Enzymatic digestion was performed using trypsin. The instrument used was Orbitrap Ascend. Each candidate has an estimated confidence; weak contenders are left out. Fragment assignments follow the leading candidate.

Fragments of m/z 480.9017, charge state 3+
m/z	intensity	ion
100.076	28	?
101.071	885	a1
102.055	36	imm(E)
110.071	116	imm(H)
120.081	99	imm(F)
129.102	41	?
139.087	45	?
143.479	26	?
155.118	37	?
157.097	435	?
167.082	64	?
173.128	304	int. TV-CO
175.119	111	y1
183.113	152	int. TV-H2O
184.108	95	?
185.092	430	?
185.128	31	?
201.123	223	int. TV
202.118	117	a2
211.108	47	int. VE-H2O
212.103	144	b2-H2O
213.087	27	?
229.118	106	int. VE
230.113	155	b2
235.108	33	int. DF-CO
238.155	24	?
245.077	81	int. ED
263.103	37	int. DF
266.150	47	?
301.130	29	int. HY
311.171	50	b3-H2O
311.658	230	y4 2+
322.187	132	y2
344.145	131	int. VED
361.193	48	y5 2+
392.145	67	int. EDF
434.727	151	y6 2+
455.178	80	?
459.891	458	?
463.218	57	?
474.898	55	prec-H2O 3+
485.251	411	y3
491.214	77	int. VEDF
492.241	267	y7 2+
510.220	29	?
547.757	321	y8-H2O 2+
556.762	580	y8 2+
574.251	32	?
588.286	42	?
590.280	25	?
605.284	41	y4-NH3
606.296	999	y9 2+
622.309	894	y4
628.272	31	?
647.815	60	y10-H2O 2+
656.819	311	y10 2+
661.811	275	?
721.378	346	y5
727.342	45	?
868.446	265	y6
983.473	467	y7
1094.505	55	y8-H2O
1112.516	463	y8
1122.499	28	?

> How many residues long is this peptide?
The peptide has 11 residues.

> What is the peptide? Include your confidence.
[+57.0215]-ATVEDFVHYFR (confidence 0.85)

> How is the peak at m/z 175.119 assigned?
m/z 175.119 is identified as y1, representing the last residue (R), charge 1+.

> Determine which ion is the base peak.
The peak at m/z 606.296 belongs to y9 2+, i.e. the last 9 residues (VEDFVHYFR), charge 2+.